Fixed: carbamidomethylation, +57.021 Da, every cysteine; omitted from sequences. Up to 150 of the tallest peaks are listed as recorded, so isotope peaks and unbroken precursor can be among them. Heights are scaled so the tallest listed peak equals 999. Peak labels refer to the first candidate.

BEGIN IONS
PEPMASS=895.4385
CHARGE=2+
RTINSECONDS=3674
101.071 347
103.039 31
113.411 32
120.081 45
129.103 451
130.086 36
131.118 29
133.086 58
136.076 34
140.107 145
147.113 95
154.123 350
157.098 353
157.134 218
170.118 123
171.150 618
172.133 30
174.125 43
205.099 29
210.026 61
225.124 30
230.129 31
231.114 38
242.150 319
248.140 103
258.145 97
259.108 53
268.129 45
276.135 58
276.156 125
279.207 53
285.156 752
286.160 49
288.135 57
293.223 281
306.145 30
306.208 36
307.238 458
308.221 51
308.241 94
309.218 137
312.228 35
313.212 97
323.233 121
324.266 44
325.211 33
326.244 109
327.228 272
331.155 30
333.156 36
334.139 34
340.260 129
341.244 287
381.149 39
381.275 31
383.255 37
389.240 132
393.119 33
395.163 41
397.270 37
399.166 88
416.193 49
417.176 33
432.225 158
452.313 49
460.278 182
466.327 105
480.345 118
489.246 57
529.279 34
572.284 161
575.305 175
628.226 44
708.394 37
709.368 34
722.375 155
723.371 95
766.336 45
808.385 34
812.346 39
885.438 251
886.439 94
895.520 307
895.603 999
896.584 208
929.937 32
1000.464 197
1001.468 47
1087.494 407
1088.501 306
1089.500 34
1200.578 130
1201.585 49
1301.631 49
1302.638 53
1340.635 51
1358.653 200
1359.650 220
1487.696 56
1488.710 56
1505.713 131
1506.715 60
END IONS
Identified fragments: {"147.113": "y1 +K", "276.156": "y2 +E", "389.240": "y3 +L", "460.278": "y4 +A", "575.305": "y5 +D", "722.375": "y6 +F", "885.438": "y7 +Y", "1000.464": "y8 +D", "1087.494": "y9 +S", "1200.578": "y10 +L", "1301.631": "y11 +T", "1358.653": "y12 +G", "1505.713": "y13 +F", "157.098": "b1 +(carb)-I", "285.156": "b2 +Q", "432.225": "b3 +F", "489.246": "b4 +G", "130.086": "y1-NH3", "258.145": "y2-H2O", "1340.635": "y12-H2O", "1487.696": "y13-H2O", "808.385": "y14-H2O++", "268.129": "b2-NH3", "572.284": "b5-H2O", "129.103": "a1", "205.099": "int. FG", "248.140": "int. QF-CO", "276.135": "int. QF", "288.135": "int. FGT-H2O", "306.145": "int. FGT", "333.156": "int. QFG", "334.139": "int. FDA", "101.071": "imm(Q)", "120.081": "imm(F)", "136.076": "imm(Y)", "286.160": "b2 M+1", "723.371": "y6 M+1", "886.439": "y7 M+1", "1001.468": "y8 M+1", "1088.501": "y9 M+1", "1089.500": "y9 M+2", "1201.585": "y10 M+1", "1302.638": "y11 M+1", "1359.650": "y12 M+1", "1488.710": "y13-H2O M+1", "1506.715": "y13 M+1"}
Putative peptide: (carb)-IQFGTLSDYFDALEK, 0.90
Elemental formula: C82H120N18O27; Calculated mass: 1788.8570 Da; Share of listed intensity explained: 48%; Bonds covered: 14 of 14; Protein: Alpha-mannosidase 2 (Man2a1, P27046); Protein positions: 458-472; Organism: Mus musculus; Observed mass: 1788.862 Da; Residues the ladder does not order: none

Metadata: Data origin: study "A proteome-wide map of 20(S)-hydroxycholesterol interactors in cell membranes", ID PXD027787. Species: Mus musculus. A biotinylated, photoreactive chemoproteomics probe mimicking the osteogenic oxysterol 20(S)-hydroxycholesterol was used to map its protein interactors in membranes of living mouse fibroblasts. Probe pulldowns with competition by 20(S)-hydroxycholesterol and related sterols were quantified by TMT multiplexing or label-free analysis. The protease used was trypsin. Precursors were fragmented using HCD.